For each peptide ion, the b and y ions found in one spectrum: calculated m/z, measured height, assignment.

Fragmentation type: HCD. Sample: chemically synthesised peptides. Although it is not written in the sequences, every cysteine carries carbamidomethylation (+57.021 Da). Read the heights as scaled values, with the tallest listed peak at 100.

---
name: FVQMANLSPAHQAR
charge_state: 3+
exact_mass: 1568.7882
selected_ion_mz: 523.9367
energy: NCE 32
masses: [175.119, 246.156, 247.144, 256.140, 291.659, 340.185, 374.215, 375.203, 383.701, 440.243, 497.265, 506.243, 511.274, 532.783, 577.280, 582.311, 598.304, 598.798, 662.333, 662.827, 679.363, 691.323, 711.867, 766.395, 804.407, 879.480, 993.522, 1064.560, 1195.600, 1196.588]
heights: [9, 5, 23, 6, 2, 25, 9, 18, 20, 7, 11, 2, 14, 21, 2, 9, 21, 10, 18, 8, 100, 4, 2, 58, 2, 15, 14, 14, 2, 2]
ion: ["y1", "y2", "b2", "y4(2+)", "y5(2+)", "y6(2+)", "y3", "b3", "y7(2+)", "y8(2+)", "y9(2+)", "b4", "y4", "y10(2+)", "b5", "y5", "y11(2+)", "b11(2+)", "y12(2+)", "b12(2+)", "y6", "b6", "y13(2+)", "y7", "b7", "y8", "y9", "y10", "y11", "b11"]

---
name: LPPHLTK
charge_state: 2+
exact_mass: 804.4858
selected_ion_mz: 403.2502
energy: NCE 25
masses: [147.113, 211.144, 248.160, 249.655, 298.182, 346.708, 361.245, 445.256, 498.303, 595.356, 692.409]
heights: [3, 18, 2, 2, 7, 100, 4, 2, 4, 91, 24]
ion: ["y1", "b2", "y2", "y4(2+)", "y5(2+)", "y6(2+)", "y3", "b4", "y4", "y5", "y6"]

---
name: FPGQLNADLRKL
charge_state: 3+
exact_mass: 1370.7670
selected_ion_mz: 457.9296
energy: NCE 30
masses: [132.102, 245.128, 260.197, 265.195, 302.150, 322.708, 358.227, 415.248, 416.298, 430.208, 471.790, 529.382, 535.819, 543.293, 564.330, 612.857, 644.409, 657.336, 715.446, 829.489, 843.400, 942.573, 1127.653]
heights: [8, 10, 5, 48, 3, 5, 10, 10, 17, 15, 18, 45, 8, 7, 73, 100, 33, 5, 28, 32, 5, 18, 3]
ion: ["y1", "b2", "y2", "y4(2+)", "b3", "y5(2+)", "y6(2+)", "y7(2+)", "y3", "b4", "y8(2+)", "y4", "y9(2+)", "b5", "y10(2+)", "y11(2+)", "y5", "b6", "y6", "y7", "b8", "y8", "y10"]

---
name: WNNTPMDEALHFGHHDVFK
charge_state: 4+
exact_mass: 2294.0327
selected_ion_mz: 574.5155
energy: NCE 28
masses: [147.113, 294.181, 301.130, 323.171, 393.250, 412.881, 415.172, 420.212, 436.560, 479.574, 493.746, 508.277, 516.220, 517.916, 561.596, 562.275, 593.947, 613.273, 618.817, 627.630, 645.336, 654.336, 718.857, 776.371, 782.394, 839.416, 841.891, 859.340, 890.417, 940.941, 986.484, 1123.543]
heights: [12, 12, 19, 14, 12, 2, 5, 2, 4, 7, 13, 11, 11, 7, 2, 34, 100, 2, 17, 15, 11, 23, 21, 73, 2, 10, 33, 2, 83, 7, 12, 6]
ion: ["y1", "y2", "b2", "y5(2+)", "y3", "y10(3+)", "b3", "y7(2+)", "y11(3+)", "y12(3+)", "y8(2+)", "y4", "b4", "y13(3+)", "y14(3+)", "y9(2+)", "y15(3+)", "b5", "y10(2+)", "y16(3+)", "y5", "y11(2+)", "y12(2+)", "y13(2+)", "y6", "y7", "y14(2+)", "b7", "y15(2+)", "y16(2+)", "y8", "y9"]

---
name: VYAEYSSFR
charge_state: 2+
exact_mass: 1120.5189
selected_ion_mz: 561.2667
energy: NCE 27
masses: [175.119, 263.139, 322.187, 334.176, 409.219, 430.201, 463.219, 496.251, 511.733, 659.315, 788.357, 859.394, 1022.458]
heights: [2, 49, 2, 13, 4, 1, 5, 16, 6, 30, 27, 100, 14]
ion: ["y1", "b2", "y2", "b3", "y3", "y7(2+)", "b4", "y4", "y8(2+)", "y5", "y6", "y7", "y8"]

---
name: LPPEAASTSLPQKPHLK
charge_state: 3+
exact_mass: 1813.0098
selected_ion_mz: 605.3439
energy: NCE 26
masses: [147.113, 211.144, 424.261, 494.309, 622.404, 653.878, 689.396, 753.917, 802.444, 847.515, 850.970, 854.425, 1047.631]
heights: [1, 18, 7, 4, 1, 2, 5, 3, 100, 11, 4, 2, 1]
ion: ["y1", "b2", "y7(2+)", "y4", "y5", "y12(2+)", "y13(2+)", "y14(2+)", "y15(2+)", "y7", "y16(2+)", "b9", "y9"]

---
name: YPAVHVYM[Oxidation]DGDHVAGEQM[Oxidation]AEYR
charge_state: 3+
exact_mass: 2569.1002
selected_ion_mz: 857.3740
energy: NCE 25
masses: [431.229, 701.298, 739.820, 750.832, 786.351, 952.383, 999.420, 1001.917, 1070.457]
heights: [11, 56, 22, 44, 33, 22, 11, 22, 100]
ion: ["b4", "b12(2+)", "y13(2+)", "b13(2+)", "b14(2+)", "y16(2+)", "y8", "y17(2+)", "y9"]

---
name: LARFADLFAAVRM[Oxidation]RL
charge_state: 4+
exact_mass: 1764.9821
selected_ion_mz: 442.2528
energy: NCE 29
masses: [132.102, 185.128, 288.203, 327.188, 337.685, 341.230, 345.708, 364.883, 381.226, 394.227, 416.745, 488.298, 490.279, 527.961, 545.636, 546.821, 551.640, 559.335, 604.334, 639.853, 674.362, 713.387, 787.446, 934.515]
heights: [7, 18, 4, 5, 13, 8, 1, 1, 17, 1, 71, 4, 100, 15, 6, 22, 99, 9, 19, 2, 80, 2, 24, 2]
ion: ["y1", "b2", "y2", "y8(3+)", "b6(2+)", "b3", "y5(2+)", "y9(3+)", "y6(2+)", "b7(2+)", "y7(2+)", "b4", "y8(2+)", "y13(3+)", "b14(3+)", "y9(2+)", "y14(3+)", "b5", "y10(2+)", "y11(2+)", "b6", "y12(2+)", "b7", "b8"]

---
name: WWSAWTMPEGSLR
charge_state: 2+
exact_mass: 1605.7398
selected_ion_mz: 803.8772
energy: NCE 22
masses: [175.119, 373.166, 432.257, 460.198, 531.235, 538.763, 561.299, 658.352, 710.838, 717.314, 789.392, 818.362, 890.440, 949.403, 1076.519, 1147.556, 1234.589, 1420.668]
heights: [5, 60, 5, 15, 16, 2, 2, 100, 9, 17, 50, 11, 80, 16, 54, 21, 98, 2]
ion: ["y1", "b2", "y4", "b3", "b4", "y9(2+)", "y5", "y6", "y12(2+)", "b5", "y7", "b6", "y8", "b7", "y9", "y10", "y11", "y12"]

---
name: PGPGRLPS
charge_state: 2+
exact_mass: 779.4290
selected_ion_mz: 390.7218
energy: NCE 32
masses: [106.050, 155.081, 203.103, 233.132, 289.674, 313.685, 316.187, 342.195, 465.257, 472.288, 529.309, 578.341, 626.362, 683.383]
heights: [6, 17, 9, 2, 2, 24, 2, 2, 3, 2, 19, 3, 48, 100]
ion: ["y1", "b2", "y2", "b5(2+)", "b6(2+)", "y6(2+)", "y3", "y7(2+)", "b5", "y4", "y5", "b6", "y6", "y7"]

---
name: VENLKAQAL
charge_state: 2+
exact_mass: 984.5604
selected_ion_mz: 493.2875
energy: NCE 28
masses: [132.102, 203.139, 229.118, 328.192, 331.198, 343.161, 379.232, 392.222, 402.235, 427.740, 443.753, 456.245, 530.330, 584.340, 643.414, 655.377, 757.457, 783.436, 854.473, 886.499]
heights: [29, 24, 72, 2, 2, 20, 2, 4, 3, 5, 2, 8, 25, 1, 19, 7, 100, 19, 24, 35]
ion: ["y1", "y2", "b2", "b6(2+)", "y3", "b3", "y7(2+)", "b7(2+)", "y4", "b8(2+)", "y8(2+)", "b4", "y5", "b5", "y6", "b6", "y7", "b7", "b8", "y8"]

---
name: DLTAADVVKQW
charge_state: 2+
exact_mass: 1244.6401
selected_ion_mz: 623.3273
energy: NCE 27
masses: [205.097, 229.118, 330.166, 333.156, 401.203, 461.251, 472.240, 509.272, 560.319, 587.267, 659.388, 686.336, 774.414, 785.404, 845.452, 913.499, 916.489, 1017.536, 1041.557]
heights: [42, 87, 59, 36, 24, 91, 27, 13, 53, 22, 31, 31, 82, 21, 100, 4, 73, 55, 41]
ion: ["y1", "b2", "b3", "y2", "b4", "y3", "b5", "y9(2+)", "y4", "b6", "y5", "b7", "y6", "b8", "y7", "b9", "y8", "y9", "b10"]

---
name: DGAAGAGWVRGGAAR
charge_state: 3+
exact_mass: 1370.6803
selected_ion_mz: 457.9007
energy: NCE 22
masses: [173.056, 244.093, 315.130, 343.706, 372.151, 436.746, 443.188, 465.257, 500.775, 529.286, 564.805, 600.323, 628.834]
heights: [18, 28, 8, 2, 1, 2, 1, 20, 14, 100, 98, 13, 2]
ion: ["b2", "b3", "b4", "y7(2+)", "b5", "y8(2+)", "b6", "y9(2+)", "y10(2+)", "y11(2+)", "y12(2+)", "y13(2+)", "y14(2+)"]